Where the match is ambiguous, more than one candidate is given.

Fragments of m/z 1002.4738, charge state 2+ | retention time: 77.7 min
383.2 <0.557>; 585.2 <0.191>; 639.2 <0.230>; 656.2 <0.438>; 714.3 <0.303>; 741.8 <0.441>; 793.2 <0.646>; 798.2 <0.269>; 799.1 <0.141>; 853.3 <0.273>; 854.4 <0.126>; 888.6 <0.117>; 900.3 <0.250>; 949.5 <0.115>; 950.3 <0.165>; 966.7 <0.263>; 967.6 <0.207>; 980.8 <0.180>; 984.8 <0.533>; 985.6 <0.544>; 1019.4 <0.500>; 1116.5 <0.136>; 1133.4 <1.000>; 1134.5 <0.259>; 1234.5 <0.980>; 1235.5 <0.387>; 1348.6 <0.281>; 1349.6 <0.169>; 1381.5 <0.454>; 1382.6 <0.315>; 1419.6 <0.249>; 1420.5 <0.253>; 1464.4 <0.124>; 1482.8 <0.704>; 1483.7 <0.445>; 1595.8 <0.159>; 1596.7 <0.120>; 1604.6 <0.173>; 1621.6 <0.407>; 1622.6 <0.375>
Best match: GFGFITFTNPEHASDAMR[+6.0201]
Confidence: very high, 99%
Next best: none
Formula: C83[13C]6H128N24O27S | Calculated monoisotopic mass: 2002.9303 Da | Precursor mass error: +1.4 ppm | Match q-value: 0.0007 | Protein's organism: Mus musculus
Assignments:
ion	m/z
y3	383.2
y5	585.2
y6	656.2
y7	793.2
y9	1019.4
y10	1133.4
y11	1234.5
y12	1381.5
y13	1482.8
y13++	741.8
y14	1595.8
y14++	798.2
y16++	900.3
b12	1348.6
b13	1419.6
b15	1621.6
y6-NH3	639.2
b8-H2O	853.3
b15-NH3	1604.6
b8-H2O isotope	854.4
y10 isotope	1134.5
y11 isotope	1235.5
b12 isotope	1349.6
y12 isotope	1382.6
b13 isotope	1420.5
y13 isotope	1483.7
y14 isotope	1596.7
b15 isotope	1622.6

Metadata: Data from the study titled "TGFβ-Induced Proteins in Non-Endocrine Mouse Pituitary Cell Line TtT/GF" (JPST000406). The sample was obtained from Mus musculus. Conditions of this sample: strain: TtT/GF; material: cultured cells; silac mix: vehicle (light) and SB431542 TGFβ receptor I inhibitor (heavy); fraction: fraction 8. Peptides were produced with trypsin as the protease. Note that the instrument was LTQ Orbitrap. Fragments were measured at unit resolution, so match them within 0.5 m/z.